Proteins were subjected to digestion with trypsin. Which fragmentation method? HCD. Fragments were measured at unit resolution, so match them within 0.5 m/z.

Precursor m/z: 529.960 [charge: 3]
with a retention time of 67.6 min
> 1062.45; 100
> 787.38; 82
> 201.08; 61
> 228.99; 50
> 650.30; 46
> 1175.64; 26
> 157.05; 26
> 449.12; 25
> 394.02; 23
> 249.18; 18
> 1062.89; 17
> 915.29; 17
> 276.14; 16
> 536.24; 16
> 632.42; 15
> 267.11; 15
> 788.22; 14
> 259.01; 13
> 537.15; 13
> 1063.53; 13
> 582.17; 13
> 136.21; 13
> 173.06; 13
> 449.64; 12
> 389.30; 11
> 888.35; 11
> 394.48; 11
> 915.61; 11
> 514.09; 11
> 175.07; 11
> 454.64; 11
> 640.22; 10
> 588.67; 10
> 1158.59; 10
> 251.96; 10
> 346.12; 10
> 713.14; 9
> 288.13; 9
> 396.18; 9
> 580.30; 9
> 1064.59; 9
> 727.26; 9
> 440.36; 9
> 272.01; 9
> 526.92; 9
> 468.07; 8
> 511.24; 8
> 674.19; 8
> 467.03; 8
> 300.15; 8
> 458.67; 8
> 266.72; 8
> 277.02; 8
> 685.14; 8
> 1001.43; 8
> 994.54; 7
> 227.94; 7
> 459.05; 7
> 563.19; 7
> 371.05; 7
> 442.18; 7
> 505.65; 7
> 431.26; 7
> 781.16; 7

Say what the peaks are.
175.07 [y1] | 276.14 [y2] | 389.30 [y3] | 536.24 [y4] | 650.30 [y5] | 787.38 [y6] | 394.02 [y6 2+] | 915.29 [y7] | 458.67 [y7 2+] | 1062.45 [y8] | 1175.64 [y9] | 588.67 [y9 2+] | 228.99 [b2] | 300.15 [b3] | 526.92 [b9 2+] | 157.05 [y1-H2O] | 371.05 [y3-H2O] | 1158.59 [y9-NH3] | 201.08 [a2] | 788.22 [y6 M+1]

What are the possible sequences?
1) VEALIFQHNFLTR 99%

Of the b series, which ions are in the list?
b2, b3 and b9.